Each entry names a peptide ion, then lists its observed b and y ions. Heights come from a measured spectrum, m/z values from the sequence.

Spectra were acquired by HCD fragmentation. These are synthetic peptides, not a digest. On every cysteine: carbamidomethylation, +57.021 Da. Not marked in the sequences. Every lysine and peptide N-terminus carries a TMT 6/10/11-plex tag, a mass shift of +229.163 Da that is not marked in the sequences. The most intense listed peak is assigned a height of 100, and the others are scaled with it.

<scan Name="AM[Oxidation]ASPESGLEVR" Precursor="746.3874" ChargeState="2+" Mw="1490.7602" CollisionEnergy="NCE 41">
<productMz>1218.587 1089.545 1044.532 976.461 973.495 919.439 886.463 832.407 789.410 660.367 606.312 573.336 519.280 516.314 448.243 443.735 403.230 301.207 274.187 175.119</productMz>
<i>1 1 30 9 19 2 40 3 4 43 17 14 7 5 11 1 4 52 100 80</i>
<ann>"b10" "b9" "y10" "b8" "y9" "b7" "y8" "b6" "y7" "y6" "b4" "y5" "b3" "y4" "b2" "y8^2" "y3" "b1" "y2" "y1"</ann>
</scan>

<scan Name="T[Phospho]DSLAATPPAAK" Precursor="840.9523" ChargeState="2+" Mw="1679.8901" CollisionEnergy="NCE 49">
<productMz>813.503 797.364 712.456 615.403 613.243 526.211 518.350 447.313 411.184 376.276</productMz>
<i>4 6 57 81 5 10 32 62 12 100</i>
<ann>"y6" "b5" "y5" "y4" "b3" "b2" "y3" "y2" "b1" "y1"</ann>
</scan>

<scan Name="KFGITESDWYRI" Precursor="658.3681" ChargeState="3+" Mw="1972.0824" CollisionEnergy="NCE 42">
<productMz>1386.669 1336.751 1239.600 1069.495 968.447 904.602 843.451 839.405 791.518 761.919 734.497 668.879 637.346 611.366 587.428 567.850 503.328 452.805 451.266 396.263 367.752 294.218 288.203 132.102</productMz>
<i>5 5 5 12 7 3 5 12 7 5 4 100 53 8 11 19 15 18 6 41 10 19 7 4</i>
<ann>"y11" "b8" "y10" "y8" "y7" "b4" "b10^2" "y6" "b3" "b9^2" "b2" "b8^2" "y4" "b7^2" "b1" "b6^2" "b5^2" "b4^2" "y3" "b3^2" "b2^2" "b1^2" "y2" "y1"</ann>
</scan>